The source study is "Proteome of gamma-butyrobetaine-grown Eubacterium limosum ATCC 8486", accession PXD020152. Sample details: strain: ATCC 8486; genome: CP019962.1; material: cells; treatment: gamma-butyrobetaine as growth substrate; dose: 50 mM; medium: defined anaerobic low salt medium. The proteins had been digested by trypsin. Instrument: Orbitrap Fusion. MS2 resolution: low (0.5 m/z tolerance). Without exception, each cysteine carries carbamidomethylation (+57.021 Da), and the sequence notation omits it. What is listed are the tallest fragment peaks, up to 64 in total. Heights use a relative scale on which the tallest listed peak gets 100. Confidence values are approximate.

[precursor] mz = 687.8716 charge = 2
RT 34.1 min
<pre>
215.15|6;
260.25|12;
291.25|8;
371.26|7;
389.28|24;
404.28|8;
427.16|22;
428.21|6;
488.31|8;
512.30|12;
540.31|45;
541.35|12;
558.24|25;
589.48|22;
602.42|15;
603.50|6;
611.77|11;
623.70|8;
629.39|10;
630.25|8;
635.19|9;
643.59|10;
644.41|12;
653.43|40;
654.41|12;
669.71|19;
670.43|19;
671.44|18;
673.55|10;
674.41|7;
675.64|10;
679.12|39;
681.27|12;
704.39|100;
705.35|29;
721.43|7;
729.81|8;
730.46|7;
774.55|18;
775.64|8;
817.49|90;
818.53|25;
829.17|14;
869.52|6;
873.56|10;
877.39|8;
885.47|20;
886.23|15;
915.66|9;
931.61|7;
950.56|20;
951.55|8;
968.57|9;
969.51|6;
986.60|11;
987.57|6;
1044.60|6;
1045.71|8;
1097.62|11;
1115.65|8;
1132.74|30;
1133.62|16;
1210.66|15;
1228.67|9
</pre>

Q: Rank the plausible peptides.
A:
  ELSDLLDTVEIK 99%

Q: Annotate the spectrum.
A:
215.15	a(2)
260.25	y(2)
371.26	y(3)-H2O
389.28	y(3)
427.16	b(4)-H2O
488.31	y(4)
540.31	b(5)-H2O
541.35	b(5)-H2O 13C
558.24	b(5)
589.48	y(5)
653.43	b(6)-H2O
654.41	b(6)-H2O 13C
679.12	parent-H2O++
704.39	y(6)
705.35	y(6) 13C
817.49	y(7)
818.53	y(7) 13C
869.52	b(8)-H2O
968.57	b(9)-H2O
969.51	b(9)-H2O 13C
986.60	b(9)
987.57	b(9) 13C
1045.71	y(9)
1097.62	b(10)-H2O
1115.65	b(10) or y(10)-NH3
1132.74	y(10)
1133.62	y(10) 13C
1210.66	b(11)-H2O
1228.67	b(11)

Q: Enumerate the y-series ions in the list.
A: y2, y3, y4, y5, y6, y7, y9 and y10.

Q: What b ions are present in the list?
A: b5, b9 and b11.